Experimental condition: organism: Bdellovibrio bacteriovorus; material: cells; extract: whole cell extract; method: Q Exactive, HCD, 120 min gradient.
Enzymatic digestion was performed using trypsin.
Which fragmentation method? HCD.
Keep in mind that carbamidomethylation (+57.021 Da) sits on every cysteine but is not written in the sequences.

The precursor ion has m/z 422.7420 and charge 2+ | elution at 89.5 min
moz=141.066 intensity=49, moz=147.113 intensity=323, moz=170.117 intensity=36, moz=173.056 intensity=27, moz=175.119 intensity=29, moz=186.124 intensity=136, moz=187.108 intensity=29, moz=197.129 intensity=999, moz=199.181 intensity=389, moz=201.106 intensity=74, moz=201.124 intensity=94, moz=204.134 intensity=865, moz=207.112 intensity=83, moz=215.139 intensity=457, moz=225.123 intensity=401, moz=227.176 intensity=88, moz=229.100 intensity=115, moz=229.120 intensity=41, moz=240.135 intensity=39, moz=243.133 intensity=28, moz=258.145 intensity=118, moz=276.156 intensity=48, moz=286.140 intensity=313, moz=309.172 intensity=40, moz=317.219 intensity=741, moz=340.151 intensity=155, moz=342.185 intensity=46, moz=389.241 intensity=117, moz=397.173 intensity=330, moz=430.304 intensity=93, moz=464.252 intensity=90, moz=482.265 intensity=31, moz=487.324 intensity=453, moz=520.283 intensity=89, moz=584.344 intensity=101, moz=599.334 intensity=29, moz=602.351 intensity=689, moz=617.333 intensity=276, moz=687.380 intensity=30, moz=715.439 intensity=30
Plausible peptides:
#1 ELDGILGK - tentative
#2 ELDGLLGK - tentative
Ions assigned (first sequence):
moz=141.066 intensity=49 annotation=?, moz=147.113 intensity=323 annotation=y1, moz=170.117 intensity=36 annotation=?, moz=173.056 intensity=27 annotation=internal-DG, moz=175.119 intensity=29 annotation=?, moz=186.124 intensity=136 annotation=y2-H2O, moz=187.108 intensity=29 annotation=y2-NH3, moz=197.129 intensity=999 annotation=?, moz=199.181 intensity=389 annotation=internal-IL-CO, moz=201.106 intensity=74 annotation=?, moz=201.124 intensity=94 annotation=internal-LD-CO, moz=204.134 intensity=865 annotation=y2, moz=207.112 intensity=83 annotation=?, moz=215.139 intensity=457 annotation=a2, moz=225.123 intensity=401 annotation=b2-H2O, moz=227.176 intensity=88 annotation=internal-IL, moz=229.100 intensity=115 annotation=?, moz=229.120 intensity=41 annotation=internal-LD, moz=240.135 intensity=39 annotation=?, moz=243.133 intensity=28 annotation=b2, moz=258.145 intensity=118 annotation=?, moz=276.156 intensity=48 annotation=?, moz=286.140 intensity=313 annotation=internal-LDG, moz=309.172 intensity=40 annotation=?, moz=317.219 intensity=741 annotation=y3, moz=340.151 intensity=155 annotation=b3-H2O, moz=342.185 intensity=46 annotation=?, moz=389.241 intensity=117 annotation=?, moz=397.173 intensity=330 annotation=b4-H2O, moz=430.304 intensity=93 annotation=y4, moz=464.252 intensity=90 annotation=?, moz=482.265 intensity=31 annotation=?, moz=487.324 intensity=453 annotation=y5, moz=520.283 intensity=89 annotation=?, moz=584.344 intensity=101 annotation=y6-H2O, moz=599.334 intensity=29 annotation=?, moz=602.351 intensity=689 annotation=y6, moz=617.333 intensity=276 annotation=?, moz=687.380 intensity=30 annotation=?, moz=715.439 intensity=30 annotation=y7